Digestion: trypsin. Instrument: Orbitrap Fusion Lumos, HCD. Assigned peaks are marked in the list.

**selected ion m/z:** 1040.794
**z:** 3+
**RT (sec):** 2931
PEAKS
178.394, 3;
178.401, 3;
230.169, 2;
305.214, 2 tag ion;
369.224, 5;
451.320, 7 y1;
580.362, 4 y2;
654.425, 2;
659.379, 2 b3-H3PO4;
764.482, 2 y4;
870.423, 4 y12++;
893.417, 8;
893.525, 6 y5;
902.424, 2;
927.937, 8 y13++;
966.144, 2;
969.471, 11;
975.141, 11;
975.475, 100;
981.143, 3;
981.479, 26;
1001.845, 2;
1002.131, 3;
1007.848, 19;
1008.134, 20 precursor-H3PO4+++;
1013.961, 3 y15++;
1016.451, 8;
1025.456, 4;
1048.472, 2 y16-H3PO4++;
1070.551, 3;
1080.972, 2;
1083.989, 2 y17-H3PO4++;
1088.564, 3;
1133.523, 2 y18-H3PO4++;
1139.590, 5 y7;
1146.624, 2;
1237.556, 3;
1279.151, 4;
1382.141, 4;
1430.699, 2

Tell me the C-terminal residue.
K = lysine.

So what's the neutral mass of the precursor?
Neutral mass = 3 × (m/z − 1.00728) = 3119.360 Da.

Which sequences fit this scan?
(tmtpro)-RES(ph)VAS(ph)GDDRAEEDMDEAIEK(tmtpro) (0.99)

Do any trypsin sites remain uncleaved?
2 in total, after R1 and R10.

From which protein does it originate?
Microtubule-associated protein 1B (MAP1B, P46821), residues 990 to 1010.

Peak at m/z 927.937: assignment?
The peak at m/z 927.937 comes from y13++, that is, the last 13 residues (DRAEEDMDEAIEK), charge 2+.